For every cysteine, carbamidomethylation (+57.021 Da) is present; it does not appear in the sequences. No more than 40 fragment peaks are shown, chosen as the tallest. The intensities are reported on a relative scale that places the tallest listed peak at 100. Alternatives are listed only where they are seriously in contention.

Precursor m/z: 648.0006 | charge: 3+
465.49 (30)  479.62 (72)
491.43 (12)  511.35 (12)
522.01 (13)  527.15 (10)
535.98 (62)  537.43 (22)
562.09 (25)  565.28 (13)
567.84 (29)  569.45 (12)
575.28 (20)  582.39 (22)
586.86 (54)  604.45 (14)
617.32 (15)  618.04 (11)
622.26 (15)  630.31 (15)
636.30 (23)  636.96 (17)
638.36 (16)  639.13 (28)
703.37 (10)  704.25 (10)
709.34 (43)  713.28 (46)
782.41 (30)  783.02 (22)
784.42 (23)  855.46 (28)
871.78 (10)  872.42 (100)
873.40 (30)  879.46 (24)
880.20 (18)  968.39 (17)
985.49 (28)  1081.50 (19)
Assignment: ALGHGVDLGHIYGDNLER[Label:13C(6)] - 90%
Formula: C78[13C]6H130N26O27 | Monoisotopic mass: 1940.9800 Da | Share of listed intensity explained: 57% | From protein: Prostaglandin G/H synthase 1 (Ptgs1, P22437) | Location: 225-242 | Protein's organism: Mus musculus | Observed mass: 1940.980 Da | Stretches of unproven order: A1-L2, G5-H10, G13-D14, N15-R18
Explained peaks: {"479.62": "b10 2+", "535.98": "b11 2+", "537.43": "y4", "567.84": "y15 3+", "586.86": "y16 3+", "617.32": "b12 2+", "636.96": "b13-H2O 2+", "703.37": "b14 2+", "709.34": "y6", "782.41": "y14 2+", "855.46": "y7-NH3", "872.42": "y7", "873.40": "y7 isotope", "879.46": "y16 2+", "968.39": "y8-NH3", "985.49": "y8"}

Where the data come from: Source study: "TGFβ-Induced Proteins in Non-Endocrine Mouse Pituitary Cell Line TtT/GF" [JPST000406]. The sample material stems from Mus musculus. The study asks which proteins are induced by TGFβ in the mouse pituitary cell line TtT/GF, which has folliculostellate and pericyte-like properties. SILAC was used: vehicle-treated cells in light medium were mixed with heavy-labelled cells treated with TGFβ or with the TGFβ receptor I inhibitor SB431542, in three experiments, with fractionated samples measured twice. Experimental condition: strain: TtT/GF; material: cultured cells; silac mix: vehicle (light) and SB431542 TGFβ receptor I inhibitor (heavy); fraction: fraction 8. The digesting enzyme was trypsin. Instrument: LTQ Orbitrap. Fragment tolerance: 0.5 m/z.